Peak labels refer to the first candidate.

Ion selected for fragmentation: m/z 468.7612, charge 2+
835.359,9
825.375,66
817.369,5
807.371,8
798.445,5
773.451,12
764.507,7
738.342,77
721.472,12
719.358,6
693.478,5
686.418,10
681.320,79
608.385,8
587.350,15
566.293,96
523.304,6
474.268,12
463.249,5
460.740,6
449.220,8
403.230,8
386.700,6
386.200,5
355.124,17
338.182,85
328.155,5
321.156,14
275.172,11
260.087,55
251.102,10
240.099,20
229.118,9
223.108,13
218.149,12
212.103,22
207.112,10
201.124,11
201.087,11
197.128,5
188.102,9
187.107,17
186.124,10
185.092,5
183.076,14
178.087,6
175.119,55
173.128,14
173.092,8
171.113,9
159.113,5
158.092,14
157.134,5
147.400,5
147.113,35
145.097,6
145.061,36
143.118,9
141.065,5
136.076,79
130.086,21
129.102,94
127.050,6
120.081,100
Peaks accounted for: 147.113 [y1 +K] | 218.149 [y2 +A] | 275.172 [y3 +G] | 403.230 [y4 +Q] | 474.268 [y5 +A] | 587.350 [y6 +L] | 686.418 [y7 +V] | 773.451 [y8 +S] | 251.102 [b2 +YS] | 463.249 [b4 +VL] | 129.102 [y1-H2O] | 130.086 [y1-NH3] | 201.124 [y2-NH3] | 386.200 [y4-NH3] | 223.108 [a2] | 136.076 [immonium Y]
Match: YSVLAQGAK
Confidence in the match: confident, 99%
Modifications: none
Chemical formula: C42H69N11O13
Calculated mass: 935.5076 Da
Matched intensity: 26%
Bonds covered: 8 of 8
Measured neutral mass: 935.508 Da
Stretches of unproven order: none

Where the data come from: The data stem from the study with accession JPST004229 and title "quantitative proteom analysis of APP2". Material from Arabidopsis thaliana was analysed. Digestion was done with trypsin. The spectra come from Orbitrap Exploris 480, and fragmentation was by HCD.